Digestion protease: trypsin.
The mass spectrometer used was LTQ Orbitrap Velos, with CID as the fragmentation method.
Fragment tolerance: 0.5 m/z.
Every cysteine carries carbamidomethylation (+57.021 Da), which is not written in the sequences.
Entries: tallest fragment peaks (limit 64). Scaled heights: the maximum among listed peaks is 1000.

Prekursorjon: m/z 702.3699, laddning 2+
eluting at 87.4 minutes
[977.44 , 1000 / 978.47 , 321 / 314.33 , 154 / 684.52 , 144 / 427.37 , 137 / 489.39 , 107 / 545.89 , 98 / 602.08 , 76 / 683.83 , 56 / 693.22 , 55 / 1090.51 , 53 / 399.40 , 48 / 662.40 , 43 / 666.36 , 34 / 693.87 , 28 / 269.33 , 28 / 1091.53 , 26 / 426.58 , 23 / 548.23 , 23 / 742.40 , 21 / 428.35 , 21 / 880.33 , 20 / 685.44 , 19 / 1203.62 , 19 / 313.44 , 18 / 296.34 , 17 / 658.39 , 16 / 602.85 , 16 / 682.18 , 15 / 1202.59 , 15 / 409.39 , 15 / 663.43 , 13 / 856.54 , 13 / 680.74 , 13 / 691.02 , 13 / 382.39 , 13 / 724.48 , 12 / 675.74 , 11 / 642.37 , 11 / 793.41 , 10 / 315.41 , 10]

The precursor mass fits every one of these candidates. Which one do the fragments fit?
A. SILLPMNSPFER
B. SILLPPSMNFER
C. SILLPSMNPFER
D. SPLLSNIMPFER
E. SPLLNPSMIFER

Chosen: C (SILLPSMNPFER).

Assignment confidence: 0.99
Matched peaks: 977.44 y8; 978.47 y8 13C; 314.33 b3; 427.37 b4; 489.39 y8++; 545.89 y9++; 693.22 precursor-H2O++; 1090.51 y9; 399.40 a4; 662.40 y5; 1091.53 y9 13C; 548.23 y4; 742.40 b7; 428.35 b4 13C; 880.33 y7; 663.43 y5 13C